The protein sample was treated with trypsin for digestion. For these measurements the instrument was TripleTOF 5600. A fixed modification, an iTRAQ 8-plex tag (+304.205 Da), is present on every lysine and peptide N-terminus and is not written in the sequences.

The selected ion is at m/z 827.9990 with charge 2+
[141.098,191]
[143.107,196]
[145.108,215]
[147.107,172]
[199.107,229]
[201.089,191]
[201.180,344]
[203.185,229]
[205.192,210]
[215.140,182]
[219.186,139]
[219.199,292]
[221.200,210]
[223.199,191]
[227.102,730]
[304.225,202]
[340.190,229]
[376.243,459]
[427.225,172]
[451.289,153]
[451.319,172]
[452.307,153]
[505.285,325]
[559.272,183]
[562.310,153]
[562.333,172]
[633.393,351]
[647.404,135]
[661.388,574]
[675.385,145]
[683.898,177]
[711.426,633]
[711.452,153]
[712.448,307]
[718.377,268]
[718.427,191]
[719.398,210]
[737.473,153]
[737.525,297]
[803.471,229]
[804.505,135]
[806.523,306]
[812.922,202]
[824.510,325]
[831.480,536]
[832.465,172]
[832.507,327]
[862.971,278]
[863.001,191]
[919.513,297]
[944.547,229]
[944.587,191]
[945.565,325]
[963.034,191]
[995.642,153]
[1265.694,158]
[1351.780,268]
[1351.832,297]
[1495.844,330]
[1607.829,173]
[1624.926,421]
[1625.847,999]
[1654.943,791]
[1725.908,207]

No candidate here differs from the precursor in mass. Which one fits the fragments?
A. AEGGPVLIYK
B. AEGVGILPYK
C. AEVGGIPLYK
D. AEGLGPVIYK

AEGVGILPYK (B). Looking at matched b and y ions, we get 4 for A, 10 for B, 7 for C and 5 for D.

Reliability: confident
Annotation: 376.243 (b1), 451.319 (y1), 505.285 (b2), 562.310 (b3), 661.388 (b4), 711.426 (y3), 718.427 (b5), 824.510 (y4), 831.480 (b6), 944.587 (b7)